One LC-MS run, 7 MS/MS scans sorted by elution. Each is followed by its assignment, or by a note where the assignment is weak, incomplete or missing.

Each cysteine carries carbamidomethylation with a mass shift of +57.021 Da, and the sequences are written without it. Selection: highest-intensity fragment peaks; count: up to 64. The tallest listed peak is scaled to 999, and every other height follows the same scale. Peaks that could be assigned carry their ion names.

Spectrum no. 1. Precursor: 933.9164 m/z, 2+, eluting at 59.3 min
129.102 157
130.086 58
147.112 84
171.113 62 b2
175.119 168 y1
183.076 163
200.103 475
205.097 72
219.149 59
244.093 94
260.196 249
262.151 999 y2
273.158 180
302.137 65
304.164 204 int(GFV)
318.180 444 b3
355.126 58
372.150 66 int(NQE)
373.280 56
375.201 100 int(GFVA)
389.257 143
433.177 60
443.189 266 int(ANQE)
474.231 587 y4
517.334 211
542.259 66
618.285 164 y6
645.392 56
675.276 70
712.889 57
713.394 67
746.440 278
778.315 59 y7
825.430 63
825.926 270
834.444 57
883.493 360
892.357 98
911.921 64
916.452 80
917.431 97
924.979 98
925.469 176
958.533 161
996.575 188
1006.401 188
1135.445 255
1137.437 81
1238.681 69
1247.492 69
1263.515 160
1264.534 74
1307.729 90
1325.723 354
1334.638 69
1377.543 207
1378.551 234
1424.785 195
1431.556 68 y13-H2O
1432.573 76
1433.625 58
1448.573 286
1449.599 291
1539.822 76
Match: IGFVANQENDCGSPDSR selected as M+1
Confidence: 0.85
Next best: anything else (confidence 0.15)
Calculated mass: 1864.8010 Da | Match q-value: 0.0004

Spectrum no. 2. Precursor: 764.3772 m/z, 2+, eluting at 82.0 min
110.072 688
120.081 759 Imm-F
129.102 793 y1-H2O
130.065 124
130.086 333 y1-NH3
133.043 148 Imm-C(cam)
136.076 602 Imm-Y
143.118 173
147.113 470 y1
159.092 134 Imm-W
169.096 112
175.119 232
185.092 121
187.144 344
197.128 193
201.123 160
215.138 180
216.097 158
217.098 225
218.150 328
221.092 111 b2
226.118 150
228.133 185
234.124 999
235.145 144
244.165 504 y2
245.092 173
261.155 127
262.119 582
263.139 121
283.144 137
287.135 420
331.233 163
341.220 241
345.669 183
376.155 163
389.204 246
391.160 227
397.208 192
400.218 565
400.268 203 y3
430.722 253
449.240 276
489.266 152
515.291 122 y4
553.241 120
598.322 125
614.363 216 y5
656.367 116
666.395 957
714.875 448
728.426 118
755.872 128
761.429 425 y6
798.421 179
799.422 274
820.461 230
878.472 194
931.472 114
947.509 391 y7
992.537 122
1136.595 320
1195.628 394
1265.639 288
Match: YGSCLWFVDRPK
Confidence: 0.99
Next best: -
Calculated mass: 1526.7340 Da | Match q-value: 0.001

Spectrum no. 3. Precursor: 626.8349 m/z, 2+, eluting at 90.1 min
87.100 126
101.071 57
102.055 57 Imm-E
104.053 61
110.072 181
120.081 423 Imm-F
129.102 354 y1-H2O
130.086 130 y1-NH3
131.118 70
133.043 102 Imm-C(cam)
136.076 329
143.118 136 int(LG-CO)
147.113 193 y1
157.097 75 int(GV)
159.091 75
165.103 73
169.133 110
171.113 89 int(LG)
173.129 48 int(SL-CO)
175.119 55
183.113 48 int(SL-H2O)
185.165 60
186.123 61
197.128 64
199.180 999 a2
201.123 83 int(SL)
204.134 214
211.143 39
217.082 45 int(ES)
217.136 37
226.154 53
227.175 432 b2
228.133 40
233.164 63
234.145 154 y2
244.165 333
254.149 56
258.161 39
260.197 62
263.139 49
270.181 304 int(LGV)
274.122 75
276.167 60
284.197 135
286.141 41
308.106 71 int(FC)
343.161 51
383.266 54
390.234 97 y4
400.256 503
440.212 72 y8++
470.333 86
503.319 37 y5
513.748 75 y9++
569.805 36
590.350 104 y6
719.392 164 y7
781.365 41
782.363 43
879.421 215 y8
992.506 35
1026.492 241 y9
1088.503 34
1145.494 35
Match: LLFCESLGVSK
Confidence: 0.99
Next best: -
Calculated mass: 1251.6533 Da | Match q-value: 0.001

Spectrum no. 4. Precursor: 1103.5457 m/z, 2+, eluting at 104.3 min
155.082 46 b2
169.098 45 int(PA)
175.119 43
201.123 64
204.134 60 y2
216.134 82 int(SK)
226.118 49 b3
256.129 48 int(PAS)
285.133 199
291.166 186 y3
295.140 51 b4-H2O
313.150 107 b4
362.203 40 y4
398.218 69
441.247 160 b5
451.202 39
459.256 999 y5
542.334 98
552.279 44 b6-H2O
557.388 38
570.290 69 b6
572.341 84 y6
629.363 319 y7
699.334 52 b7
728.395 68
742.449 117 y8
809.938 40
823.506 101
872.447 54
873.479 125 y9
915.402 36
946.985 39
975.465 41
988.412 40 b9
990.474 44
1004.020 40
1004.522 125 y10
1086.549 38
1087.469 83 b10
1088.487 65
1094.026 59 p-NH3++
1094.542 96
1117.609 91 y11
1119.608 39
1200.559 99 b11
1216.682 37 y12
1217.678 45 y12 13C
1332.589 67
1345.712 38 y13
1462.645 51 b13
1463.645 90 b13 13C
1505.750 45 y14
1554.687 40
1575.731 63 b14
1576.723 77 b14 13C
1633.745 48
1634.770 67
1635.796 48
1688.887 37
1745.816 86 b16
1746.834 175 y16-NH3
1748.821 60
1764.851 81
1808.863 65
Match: GPASKEECEVIMMIGLPASGK selected as M+2
Confidence: 0.99
Next best: -
Calculated mass: 2203.0687 Da | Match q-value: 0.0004

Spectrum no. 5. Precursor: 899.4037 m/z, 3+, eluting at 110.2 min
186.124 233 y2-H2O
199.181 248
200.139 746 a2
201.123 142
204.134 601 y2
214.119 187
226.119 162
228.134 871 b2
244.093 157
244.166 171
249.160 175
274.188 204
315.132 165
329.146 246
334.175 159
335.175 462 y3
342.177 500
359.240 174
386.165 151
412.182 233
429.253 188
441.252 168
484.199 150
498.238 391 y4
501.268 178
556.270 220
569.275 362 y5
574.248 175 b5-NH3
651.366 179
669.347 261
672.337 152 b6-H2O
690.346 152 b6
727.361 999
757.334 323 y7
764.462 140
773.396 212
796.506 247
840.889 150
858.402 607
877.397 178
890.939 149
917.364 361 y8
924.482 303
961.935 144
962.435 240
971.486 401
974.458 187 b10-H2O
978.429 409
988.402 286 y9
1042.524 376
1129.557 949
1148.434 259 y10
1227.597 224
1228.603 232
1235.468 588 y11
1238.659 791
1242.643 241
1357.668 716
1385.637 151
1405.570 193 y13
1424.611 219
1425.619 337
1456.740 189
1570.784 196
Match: QVFTDVGTGSLGQGLSCACGMAYMGK selected as M+1
Confidence: 0.90
Next best: -
Calculated mass: 2694.1910 Da | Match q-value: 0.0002

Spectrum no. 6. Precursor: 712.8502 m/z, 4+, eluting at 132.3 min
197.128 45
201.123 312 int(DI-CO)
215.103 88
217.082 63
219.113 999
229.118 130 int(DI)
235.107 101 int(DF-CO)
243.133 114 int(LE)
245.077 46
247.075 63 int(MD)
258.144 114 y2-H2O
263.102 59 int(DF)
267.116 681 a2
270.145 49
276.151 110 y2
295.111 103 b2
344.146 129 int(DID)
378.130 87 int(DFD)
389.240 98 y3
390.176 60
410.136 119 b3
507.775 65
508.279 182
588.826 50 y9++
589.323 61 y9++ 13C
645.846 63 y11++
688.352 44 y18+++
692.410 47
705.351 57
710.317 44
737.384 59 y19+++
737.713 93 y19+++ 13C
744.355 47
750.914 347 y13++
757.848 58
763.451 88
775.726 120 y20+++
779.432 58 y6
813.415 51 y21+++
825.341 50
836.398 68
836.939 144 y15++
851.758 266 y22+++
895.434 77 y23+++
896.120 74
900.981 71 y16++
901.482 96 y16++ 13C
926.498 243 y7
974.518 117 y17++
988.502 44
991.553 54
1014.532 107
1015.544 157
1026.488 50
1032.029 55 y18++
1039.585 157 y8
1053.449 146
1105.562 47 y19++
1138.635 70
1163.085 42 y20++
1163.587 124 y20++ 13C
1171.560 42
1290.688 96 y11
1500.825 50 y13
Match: YMDIDFDFKGDPIGGHIFNYLLEK selected as M+1
Confidence: 0.99
Next best: -
Calculated mass: 2846.3626 Da | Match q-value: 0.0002

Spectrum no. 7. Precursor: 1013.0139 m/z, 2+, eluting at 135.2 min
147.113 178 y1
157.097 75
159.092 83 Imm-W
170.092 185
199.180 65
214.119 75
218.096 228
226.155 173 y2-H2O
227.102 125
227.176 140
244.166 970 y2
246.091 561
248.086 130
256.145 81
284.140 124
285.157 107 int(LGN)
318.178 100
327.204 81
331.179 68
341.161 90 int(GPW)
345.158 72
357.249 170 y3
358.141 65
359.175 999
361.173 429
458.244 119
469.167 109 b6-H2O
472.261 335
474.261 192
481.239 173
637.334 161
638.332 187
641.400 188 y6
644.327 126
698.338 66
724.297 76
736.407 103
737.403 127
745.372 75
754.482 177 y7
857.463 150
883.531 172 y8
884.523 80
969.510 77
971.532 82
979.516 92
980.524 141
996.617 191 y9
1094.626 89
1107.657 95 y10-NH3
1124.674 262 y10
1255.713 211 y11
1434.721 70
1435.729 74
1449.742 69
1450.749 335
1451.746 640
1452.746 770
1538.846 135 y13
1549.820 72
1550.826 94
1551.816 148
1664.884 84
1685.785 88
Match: AAGDN[Deamidated]GPWMQLELGNLLPK
Confidence: 0.70
Next best: AAGDNGPWMQLELGNLLPK selected as M+1 (confidence 0.15)
A deamidated peptide is hard to tell from a heavier isotope of the unmodified one.

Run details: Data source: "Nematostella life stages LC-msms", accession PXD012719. The material is from Nematostella vectensis. Cleaved with trypsin. Acquisition details: instrument Q Exactive, fragmentation HCD.